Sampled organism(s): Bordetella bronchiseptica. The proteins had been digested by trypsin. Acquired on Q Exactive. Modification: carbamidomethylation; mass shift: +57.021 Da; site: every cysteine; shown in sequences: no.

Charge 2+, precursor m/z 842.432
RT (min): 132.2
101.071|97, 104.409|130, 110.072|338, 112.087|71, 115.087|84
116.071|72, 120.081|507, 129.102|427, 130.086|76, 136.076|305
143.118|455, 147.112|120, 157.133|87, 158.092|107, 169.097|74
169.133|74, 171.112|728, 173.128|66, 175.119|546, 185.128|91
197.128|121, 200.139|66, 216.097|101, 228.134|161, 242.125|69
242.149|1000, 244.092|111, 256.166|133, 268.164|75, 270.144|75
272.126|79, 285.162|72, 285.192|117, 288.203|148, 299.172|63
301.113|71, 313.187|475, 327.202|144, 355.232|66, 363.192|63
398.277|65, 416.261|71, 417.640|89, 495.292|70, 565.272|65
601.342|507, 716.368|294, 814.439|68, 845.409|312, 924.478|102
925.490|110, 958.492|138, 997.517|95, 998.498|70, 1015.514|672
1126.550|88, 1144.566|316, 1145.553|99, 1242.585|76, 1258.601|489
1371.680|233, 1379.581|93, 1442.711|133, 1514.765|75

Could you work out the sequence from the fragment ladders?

Precursor m/z = 842.432, charge = 2+, neutral mass = 1682.849 Da.

y ladder, read from the C-terminal end, beginning with water plus a proton (19.018):
y1 175.119: +156.101 = R
y2 288.203: +113.084 = L/I
y3 416.261: +128.058 = Q
y5 601.342: +185.081 = possibly A + N, or G + Q
y6 716.368: +115.026 = D
y7 845.409: +129.041 = E
y8 958.492: +113.083 = L/I
y9 1015.514: +57.022 = G
y10 1144.566: +129.052 = E
y11 1258.601: +114.035 = N
y12 1371.680: +113.079 = L/I
y13 1442.711: +71.031 = A
From the final y ion to the full peptide (MH+): 241.15 = possibly L/I + Q

b series, read from the N-terminus, starting from a proton (1.007):
b2 171.112: +170.105 = possibly A + V, or G + L/I
b3 242.149: +71.037 = A
b4 313.187: +71.038 = A

That gives <170.105>AALNEGLED<185.081>QLR; these steps do not settle the rest. L stands for leucine or isoleucine, which have the same mass.

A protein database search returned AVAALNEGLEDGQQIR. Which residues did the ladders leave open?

The gap of 170.105 is AV, calculated 170.106.
The gap of 185.081 is GQ, calculated 185.080.
Calculated mass 1682.859 Da; observed 1682.849 Da.

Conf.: 0.99
Fragment annotation:
m/z 101.071: imm Q
m/z 112.087: imm R-NH3
m/z 143.118: a2
m/z 157.133: internal AL-CO
m/z 158.092: y1-NH3
m/z 171.112: b2
m/z 175.119: y1
m/z 185.128: internal AL
m/z 200.139: internal LN-CO
m/z 216.097: internal NE-CO
m/z 228.134: internal LN
m/z 242.149: b3
m/z 244.092: internal NE
m/z 256.166: internal AAL
m/z 285.192: a4
m/z 288.203: y2
m/z 299.172: internal ALN
m/z 301.113: internal NEG
m/z 313.187: b4
m/z 355.232: internal VAAL
m/z 416.261: y3
m/z 601.342: y5
m/z 716.368: y6
m/z 845.409: y7
m/z 958.492: y8
m/z 1015.514: y9
m/z 1126.550: y10-H2O
m/z 1144.566: y10
m/z 1258.601: y11
m/z 1371.680: y12
m/z 1442.711: y13